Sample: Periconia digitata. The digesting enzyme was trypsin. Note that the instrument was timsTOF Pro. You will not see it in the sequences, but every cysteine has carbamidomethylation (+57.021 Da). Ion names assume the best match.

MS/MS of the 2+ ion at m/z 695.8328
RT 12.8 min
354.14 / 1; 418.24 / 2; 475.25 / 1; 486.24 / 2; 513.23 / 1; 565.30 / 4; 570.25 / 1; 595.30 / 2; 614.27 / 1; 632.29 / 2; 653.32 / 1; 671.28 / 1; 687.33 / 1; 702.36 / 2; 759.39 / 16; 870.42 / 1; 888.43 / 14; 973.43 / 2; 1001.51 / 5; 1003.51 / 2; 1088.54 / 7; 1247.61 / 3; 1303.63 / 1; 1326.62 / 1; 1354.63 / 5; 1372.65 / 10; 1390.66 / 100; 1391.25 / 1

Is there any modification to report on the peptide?
No, none.

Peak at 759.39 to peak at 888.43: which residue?
A residue mass of 129.04, that of glutamate (E), matches the observed gap of 129.04.

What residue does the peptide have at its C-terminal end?
R (arginine).

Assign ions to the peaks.
418.24 [y(4)], 565.30 [y(5) +F], 759.39 [y(7) +GH], 888.43 [y(8) +E], 1001.51 [y(9) +L], 1088.54 [y(10) +S], 595.30 [y(11)++ +T], 1303.63 [y(13) +GG], 632.29 [b(7)], 973.43 [b(10) +GHF], 870.42 [y(8)-H2O], 614.27 [b(7)-H2O], 687.33 [precursor-NH3++], 1390.66 [precursor]

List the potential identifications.
* SGGTSLEGHFAATR 99%

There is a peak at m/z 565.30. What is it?
The signal at m/z 565.30 is annotated y(5): the last 5 residues (FAATR), charge 1+.